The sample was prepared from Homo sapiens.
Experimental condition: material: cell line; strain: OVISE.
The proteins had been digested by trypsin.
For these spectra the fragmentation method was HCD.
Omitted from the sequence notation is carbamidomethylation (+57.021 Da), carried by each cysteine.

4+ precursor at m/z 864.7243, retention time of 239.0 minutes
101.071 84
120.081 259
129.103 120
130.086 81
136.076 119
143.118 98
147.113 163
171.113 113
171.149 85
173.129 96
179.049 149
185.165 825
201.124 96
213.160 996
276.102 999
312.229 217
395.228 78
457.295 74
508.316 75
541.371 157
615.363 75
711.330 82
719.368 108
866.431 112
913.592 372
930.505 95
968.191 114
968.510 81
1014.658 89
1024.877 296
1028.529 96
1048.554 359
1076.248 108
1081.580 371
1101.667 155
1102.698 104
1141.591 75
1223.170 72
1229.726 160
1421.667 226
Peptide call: IVVAGNNEDVSFSRPADLDLIQSTPFKPLALK via the M+1 peak
Probability correct: 0.90
Close rivals: none found
Elemental formula: C156H252N40O48; Explained intensity: 62%; From protein: Mitochondrial fission factor (MFF, Q9GZY8); Observed mass: 3454.868 Da (M+1 peak); Order not fixed by the main ion series: I1-V2, G5-I21, S23-T24, P25-K27, P28-L31
Peak assignments: 101.071 -> immonium Q, 120.081 -> immonium F, 129.103 -> y1-H2O, 130.086 -> y1-NH3, 143.118 -> internal-VA-CO, 147.113 -> y1, 171.113 -> internal-VA, 185.165 -> a2, 213.160 -> b2, 312.229 -> b3, 457.295 -> y8++, 541.371 -> y5, 615.363 -> y11++, 913.592 -> y8, 1024.877 -> y28+++, 1048.554 -> y29+++, 1081.580 -> y30+++, 1101.667 -> y10, 1229.726 -> y11